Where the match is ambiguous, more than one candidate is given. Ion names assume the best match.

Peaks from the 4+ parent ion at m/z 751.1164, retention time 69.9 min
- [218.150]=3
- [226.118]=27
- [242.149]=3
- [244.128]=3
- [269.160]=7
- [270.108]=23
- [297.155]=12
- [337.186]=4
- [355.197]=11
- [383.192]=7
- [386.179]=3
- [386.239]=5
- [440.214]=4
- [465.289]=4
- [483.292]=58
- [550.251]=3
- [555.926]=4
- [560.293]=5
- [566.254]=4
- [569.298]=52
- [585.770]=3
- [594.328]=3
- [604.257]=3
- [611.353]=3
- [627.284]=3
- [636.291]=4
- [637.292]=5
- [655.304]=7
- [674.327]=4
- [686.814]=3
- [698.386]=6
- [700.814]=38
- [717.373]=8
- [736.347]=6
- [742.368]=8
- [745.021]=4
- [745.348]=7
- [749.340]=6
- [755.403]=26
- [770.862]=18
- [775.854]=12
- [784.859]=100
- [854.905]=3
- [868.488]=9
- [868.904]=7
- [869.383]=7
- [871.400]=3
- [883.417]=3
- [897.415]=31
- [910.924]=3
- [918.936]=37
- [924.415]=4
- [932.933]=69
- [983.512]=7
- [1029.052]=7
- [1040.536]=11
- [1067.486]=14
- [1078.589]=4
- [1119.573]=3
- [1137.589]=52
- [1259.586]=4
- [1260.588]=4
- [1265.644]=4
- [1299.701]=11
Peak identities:
| m/z | ion |
|---|---|
| 218.150 | y(2) +AK |
| 386.239 | y(4) +PA |
| 483.292 | y(5) +P |
| 242.149 | y(5)^2 |
| 611.353 | y(6) +Q |
| 698.386 | y(7) +S |
| 755.403 | y(8) +G |
| 868.488 | y(9) +L |
| 983.512 | y(10) +D |
| 1040.536 | y(11) +G |
| 1137.589 | y(12) +P |
| 569.298 | y(12)^2 |
| 1265.644 | y(14) +GA |
| 717.373 | y(16)^2 +PA |
| 386.179 | b(3) +NRD |
| 871.400 | b(7) |
| 550.251 | b(9)^2 +PM |
| 585.770 | b(10)^2 +A |
| 636.291 | b(11)^2 +T |
| 700.814 | b(12)^2 +E |
| 749.340 | b(13)^2 +P |
| 784.859 | b(14)^2 +A |
| 555.926 | b(15)^3 +P |
| 868.904 | b(16)^2 +A |
| 897.415 | b(17)^2 +G |
| 932.933 | b(18)^2 +A |
| 1067.486 | b(21)^2 +PGD |
| 594.328 | y(6)-NH3 |
| 1119.573 | y(12)-H2O |
| 560.293 | y(12)-H2O^2 |
| 627.284 | b(11)-H2O^2 |
| 775.854 | b(14)-H2O^2 |
| 924.415 | b(18)-NH3^2 |
| 226.118 | internal-QP |
| 270.108 | internal-PGD |
| 297.155 | internal-APAG |
| 337.186 | internal-PAPA |
| 383.192 | internal-PGDL |
| 440.214 | internal-PGDLG |
First choice: NRDRAEEPMATEPAPAGAPGDLGSQPPAAK
Chance of being right: 0.99
Could also be: none
PTMs: none
Theoretical neutral mass: 3000.4359 Da
Precursor error: +0.2 ppm
Cleavages seen: 21 of 29
Protein match: Clustered mitochondria protein homolog (CLUH, O75153)
Species: Homo sapiens
Order not fixed by the main ion series: N1-D3, R4-E7, P8-M9, P27-A28, A29-K30

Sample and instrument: Organisms in this study: Homo sapiens and Mus musculus. Protease: trypsin. Data acquired on Q Exactive.